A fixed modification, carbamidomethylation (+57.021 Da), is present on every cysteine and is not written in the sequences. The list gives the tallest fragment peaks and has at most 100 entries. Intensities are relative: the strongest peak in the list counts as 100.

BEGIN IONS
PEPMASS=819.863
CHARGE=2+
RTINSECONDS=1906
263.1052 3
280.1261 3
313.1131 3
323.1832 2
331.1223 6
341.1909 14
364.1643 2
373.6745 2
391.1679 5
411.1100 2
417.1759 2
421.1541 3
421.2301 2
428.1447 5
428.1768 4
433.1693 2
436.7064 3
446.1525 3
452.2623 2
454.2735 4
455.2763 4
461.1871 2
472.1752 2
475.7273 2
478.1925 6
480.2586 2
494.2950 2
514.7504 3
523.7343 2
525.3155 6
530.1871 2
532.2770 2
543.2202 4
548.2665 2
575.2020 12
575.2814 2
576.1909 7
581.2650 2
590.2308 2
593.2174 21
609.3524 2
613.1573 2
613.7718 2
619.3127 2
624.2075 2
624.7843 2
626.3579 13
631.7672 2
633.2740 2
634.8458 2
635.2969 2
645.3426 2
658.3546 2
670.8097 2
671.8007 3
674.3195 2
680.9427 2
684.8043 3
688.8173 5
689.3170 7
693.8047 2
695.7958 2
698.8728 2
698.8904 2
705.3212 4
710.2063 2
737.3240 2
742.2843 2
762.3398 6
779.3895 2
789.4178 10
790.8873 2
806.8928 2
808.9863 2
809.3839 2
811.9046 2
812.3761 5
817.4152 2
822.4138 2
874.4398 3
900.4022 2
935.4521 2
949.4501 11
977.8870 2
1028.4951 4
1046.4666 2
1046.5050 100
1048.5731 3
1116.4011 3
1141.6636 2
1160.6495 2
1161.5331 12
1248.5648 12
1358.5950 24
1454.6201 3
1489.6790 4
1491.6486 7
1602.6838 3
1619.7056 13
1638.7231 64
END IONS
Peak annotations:
263.1052,b2
313.1131,internal-DQS-H2O
323.1832,y3-H2O
331.1223,internal-DQS
341.1909,y3
391.1679,b3
421.1541,internal-PCY
428.1768,internal-QSDP
446.1525,internal-DQSD
454.2735,y4
478.1925,b4
514.7504,y9-H2O++
525.3155,y5
575.2020,b5-H2O
576.1909,b5-NH3
581.2650,y10++
593.2174,b5
624.7843,y11++
626.3579,y6
688.8173,y12++
689.3170,y12++ M+1
737.3240,y13-H2O++
789.4178,y7
949.4501,y8
1028.4951,y9-H2O
1046.5050,y9
1161.5331,y10
1248.5648,y11
1358.5950,y12-H2O
1491.6486,y13
1638.7231,precursor
Candidate sequences: {"FDQSDPCYTALGHK": "99%"}
Molecular formula: C71H103N19O24S; Calculated mass: 1637.7144 Da; Cleavages seen: 11 of 13; Measured neutral mass: 1637.711 Da; Order taken from the database: G12-K14

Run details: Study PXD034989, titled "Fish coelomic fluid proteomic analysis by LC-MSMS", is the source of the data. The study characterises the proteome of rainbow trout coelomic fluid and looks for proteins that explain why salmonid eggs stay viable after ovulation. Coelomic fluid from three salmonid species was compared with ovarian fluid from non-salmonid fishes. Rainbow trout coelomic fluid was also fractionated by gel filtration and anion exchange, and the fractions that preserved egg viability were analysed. For digestion, trypsin was used. Data acquired on timsTOF Pro.